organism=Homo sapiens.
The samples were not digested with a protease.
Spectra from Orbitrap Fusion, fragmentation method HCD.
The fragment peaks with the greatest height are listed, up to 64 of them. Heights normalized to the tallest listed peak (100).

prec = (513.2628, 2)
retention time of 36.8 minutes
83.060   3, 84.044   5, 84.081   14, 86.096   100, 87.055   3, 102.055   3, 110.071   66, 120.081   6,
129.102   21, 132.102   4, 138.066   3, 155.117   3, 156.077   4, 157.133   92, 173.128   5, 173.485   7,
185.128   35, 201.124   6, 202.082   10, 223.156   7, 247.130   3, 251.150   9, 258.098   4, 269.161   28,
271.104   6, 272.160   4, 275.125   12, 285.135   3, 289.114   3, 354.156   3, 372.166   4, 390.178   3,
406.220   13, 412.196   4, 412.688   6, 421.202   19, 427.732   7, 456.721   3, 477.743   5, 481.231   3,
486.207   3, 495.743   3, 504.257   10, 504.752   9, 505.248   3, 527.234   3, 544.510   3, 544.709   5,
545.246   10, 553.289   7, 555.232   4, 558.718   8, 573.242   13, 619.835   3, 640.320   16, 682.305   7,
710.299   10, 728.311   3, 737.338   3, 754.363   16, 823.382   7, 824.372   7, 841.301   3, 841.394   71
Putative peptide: ALSNSFHHL
Chance of being right: 0.99
Modifications: none
Calculated monoisotopic mass: 1024.5090 Da
Cleavages seen: 8 of 8
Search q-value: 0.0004
From protein: TBC1 domain family member 17 (TBC1D17, Q9HA65)
Protein's organism: Homo sapiens
Peak labels: 86.10 = immonium L/I, 87.06 = immonium N, 110.07 = immonium H, 120.08 = immonium F, 132.10 = y1, 157.13 = a2, 173.13 = int(LS-CO), 185.13 = b2, 201.12 = int(LS), 202.08 = int(SN), 247.13 = int(HH-CO), 251.15 = y2-H2O, 269.16 = y2, 271.10 = int(SNS-H2O), 272.16 = b3, 275.13 = int(HH), 285.14 = int(FH), 289.11 = int(SNS), 354.16 = int(SFH-H2O), 372.17 = int(SFH), 406.22 = y3, 412.20 = y7-H2O 2+, 412.69 = y7-NH3 2+, 421.20 = y7 2+, 477.74 = y8 2+, 486.21 = int(NSFH), 504.26 = parent-H2O 2+, 504.75 = parent-NH3 2+, 553.29 = y4, 640.32 = y5, 737.34 = y6-NH3, 754.36 = y6, 823.38 = y7-H2O, 824.37 = y7-NH3, 841.39 = y7